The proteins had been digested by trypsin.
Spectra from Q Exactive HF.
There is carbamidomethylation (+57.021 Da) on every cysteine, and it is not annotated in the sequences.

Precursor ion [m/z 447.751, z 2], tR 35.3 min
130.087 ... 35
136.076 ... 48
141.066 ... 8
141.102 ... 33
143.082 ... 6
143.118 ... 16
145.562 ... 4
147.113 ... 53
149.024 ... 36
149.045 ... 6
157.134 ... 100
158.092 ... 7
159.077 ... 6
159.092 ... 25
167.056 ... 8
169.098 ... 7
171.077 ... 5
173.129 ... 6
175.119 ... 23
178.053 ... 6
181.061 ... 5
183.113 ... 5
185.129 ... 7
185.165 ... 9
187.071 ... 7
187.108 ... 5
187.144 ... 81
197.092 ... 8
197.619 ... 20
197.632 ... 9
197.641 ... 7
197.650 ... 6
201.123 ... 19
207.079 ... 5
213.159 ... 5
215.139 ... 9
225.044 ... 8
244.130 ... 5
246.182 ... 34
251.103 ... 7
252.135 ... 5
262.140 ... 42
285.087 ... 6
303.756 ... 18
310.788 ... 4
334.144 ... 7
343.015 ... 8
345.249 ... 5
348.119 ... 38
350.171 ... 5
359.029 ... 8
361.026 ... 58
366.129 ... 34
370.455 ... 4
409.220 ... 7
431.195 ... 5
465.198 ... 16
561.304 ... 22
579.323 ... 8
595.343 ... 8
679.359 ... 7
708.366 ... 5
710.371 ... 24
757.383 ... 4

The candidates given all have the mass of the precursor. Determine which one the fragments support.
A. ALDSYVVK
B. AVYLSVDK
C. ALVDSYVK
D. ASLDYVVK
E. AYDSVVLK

Choose A, ALDSYVVK.

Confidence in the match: 98%
Annotation:
  130.087 y1-NH3
  136.076 Imm-Y
  147.113 y1
  157.134 a2
  185.129 b2
  246.182 y2
  345.249 y3
  348.119 internal DSY-H2O
  350.171 internal SYV
  366.129 internal DSY
  465.198 internal DSYV
  595.343 y5
  710.371 y6